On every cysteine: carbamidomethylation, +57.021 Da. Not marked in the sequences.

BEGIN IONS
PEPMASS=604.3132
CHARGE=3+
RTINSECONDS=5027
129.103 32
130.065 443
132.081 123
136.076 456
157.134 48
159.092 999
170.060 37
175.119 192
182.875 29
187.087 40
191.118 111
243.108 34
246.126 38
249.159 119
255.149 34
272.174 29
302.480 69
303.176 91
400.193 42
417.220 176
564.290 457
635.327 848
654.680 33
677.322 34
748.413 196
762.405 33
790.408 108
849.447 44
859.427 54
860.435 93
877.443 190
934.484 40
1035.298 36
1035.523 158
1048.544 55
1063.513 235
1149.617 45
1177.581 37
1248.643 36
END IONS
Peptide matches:
1. YLDREISWLAFNQR	0.50
2. YLDRELSWLAFNQR	0.50
Ions assigned, taking the likeliest candidate: 136.076 = imm(Y), 159.092 = imm(W), 175.119 = y1, 243.108 = int. NQ, 249.159 = a2, 303.176 = y2, 400.193 = y3-NH3, 417.220 = y3, 564.290 = y4, 635.327 = y5, 677.322 = b5, 748.413 = y6, 790.408 = b6, 849.447 = a7, 859.427 = b7-H2O, 877.443 = b7, 934.484 = y7, 1035.523 = a8, 1063.513 = b8

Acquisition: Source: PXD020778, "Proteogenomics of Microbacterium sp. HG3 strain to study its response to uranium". The sample was taken from Microbacterium sp. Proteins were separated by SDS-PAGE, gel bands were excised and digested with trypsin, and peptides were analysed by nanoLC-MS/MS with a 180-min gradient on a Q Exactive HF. Sample conditions: strain: HG3. Digestion: trypsin. Analysis was carried out on Q Exactive HF.